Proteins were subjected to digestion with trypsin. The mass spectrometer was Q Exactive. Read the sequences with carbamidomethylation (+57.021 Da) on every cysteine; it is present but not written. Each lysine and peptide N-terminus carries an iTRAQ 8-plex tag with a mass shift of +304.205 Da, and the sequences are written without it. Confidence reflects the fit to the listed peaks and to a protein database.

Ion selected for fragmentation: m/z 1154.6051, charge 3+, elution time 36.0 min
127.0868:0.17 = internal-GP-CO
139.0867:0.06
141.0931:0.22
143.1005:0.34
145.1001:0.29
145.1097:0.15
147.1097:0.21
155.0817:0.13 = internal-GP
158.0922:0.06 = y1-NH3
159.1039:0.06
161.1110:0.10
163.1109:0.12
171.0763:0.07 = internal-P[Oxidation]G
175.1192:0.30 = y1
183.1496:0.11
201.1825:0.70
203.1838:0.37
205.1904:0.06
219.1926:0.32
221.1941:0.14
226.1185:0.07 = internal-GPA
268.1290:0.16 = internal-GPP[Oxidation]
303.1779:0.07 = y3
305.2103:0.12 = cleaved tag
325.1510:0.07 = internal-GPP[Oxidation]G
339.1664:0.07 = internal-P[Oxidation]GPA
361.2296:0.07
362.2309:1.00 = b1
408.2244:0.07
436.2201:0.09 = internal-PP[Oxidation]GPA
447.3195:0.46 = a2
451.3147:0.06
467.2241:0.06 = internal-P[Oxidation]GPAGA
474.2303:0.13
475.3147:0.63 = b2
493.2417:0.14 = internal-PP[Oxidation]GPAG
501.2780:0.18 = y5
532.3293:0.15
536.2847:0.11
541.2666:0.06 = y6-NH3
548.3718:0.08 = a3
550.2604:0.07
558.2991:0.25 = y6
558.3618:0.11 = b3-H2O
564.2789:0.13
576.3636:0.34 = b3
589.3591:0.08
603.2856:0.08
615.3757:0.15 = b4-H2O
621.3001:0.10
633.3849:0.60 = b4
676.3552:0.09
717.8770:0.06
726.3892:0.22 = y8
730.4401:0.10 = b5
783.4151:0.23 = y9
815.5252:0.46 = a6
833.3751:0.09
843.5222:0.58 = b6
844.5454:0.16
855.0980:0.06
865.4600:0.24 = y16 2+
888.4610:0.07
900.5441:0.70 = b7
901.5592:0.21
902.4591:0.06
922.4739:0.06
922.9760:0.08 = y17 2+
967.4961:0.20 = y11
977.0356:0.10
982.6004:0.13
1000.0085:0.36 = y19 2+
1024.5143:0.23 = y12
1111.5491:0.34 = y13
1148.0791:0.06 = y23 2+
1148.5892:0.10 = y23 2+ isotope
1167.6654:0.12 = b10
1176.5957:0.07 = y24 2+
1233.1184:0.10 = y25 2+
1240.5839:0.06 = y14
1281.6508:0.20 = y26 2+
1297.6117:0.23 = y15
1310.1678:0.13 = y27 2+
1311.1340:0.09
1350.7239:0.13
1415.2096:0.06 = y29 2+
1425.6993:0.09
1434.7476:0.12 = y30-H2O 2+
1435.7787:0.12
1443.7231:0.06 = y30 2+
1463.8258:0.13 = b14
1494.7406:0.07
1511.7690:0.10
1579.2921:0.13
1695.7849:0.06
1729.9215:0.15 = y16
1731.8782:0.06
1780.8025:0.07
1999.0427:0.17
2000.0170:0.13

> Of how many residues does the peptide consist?
It contains 33 residues.

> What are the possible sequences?
GLTGPIGPP[Oxidation]GPAGAPGDKGESGPSGPAGPTGAR (fairly confident, 90%)

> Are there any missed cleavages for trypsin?
Total missed: 1 (after K18).